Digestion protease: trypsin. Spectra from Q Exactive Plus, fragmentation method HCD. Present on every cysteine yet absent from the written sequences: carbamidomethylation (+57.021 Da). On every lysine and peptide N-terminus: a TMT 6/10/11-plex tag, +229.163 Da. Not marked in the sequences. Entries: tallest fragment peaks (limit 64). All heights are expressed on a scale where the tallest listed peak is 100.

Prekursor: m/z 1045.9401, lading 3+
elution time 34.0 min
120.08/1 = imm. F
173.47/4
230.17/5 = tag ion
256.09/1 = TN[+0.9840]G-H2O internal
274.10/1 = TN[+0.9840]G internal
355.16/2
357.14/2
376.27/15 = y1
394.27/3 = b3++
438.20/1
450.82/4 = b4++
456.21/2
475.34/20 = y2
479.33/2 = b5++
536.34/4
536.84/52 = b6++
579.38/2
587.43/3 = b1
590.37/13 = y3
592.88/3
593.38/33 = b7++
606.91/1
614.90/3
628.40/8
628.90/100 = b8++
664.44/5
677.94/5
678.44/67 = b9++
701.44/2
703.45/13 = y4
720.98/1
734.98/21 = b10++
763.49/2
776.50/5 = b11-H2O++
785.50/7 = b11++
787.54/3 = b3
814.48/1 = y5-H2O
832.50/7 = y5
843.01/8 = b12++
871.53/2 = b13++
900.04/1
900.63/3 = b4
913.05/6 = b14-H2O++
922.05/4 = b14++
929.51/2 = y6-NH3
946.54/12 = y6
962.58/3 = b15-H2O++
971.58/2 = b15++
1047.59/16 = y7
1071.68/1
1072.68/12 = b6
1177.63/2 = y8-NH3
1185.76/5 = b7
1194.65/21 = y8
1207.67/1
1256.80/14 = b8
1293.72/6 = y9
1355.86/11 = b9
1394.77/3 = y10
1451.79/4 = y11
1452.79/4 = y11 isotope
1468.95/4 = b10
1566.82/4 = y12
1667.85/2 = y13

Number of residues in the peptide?
Its length is 23 residues.

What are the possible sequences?
KSILGDIAVLTN[+0.9840]GTVFTNELDVK (99%)

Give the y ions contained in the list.
y1, y2, y3, y4, y5, y6, y7, y8, y9, y10, y11, y12 and y13.

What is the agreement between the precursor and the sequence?
Since the calculated m/z is 1045.9422, the error works out to -2.0 ppm.

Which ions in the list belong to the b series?
b1, b3, b4, b5, b6, b7, b8, b9, b10, b11, b12, b13, b14 and b15.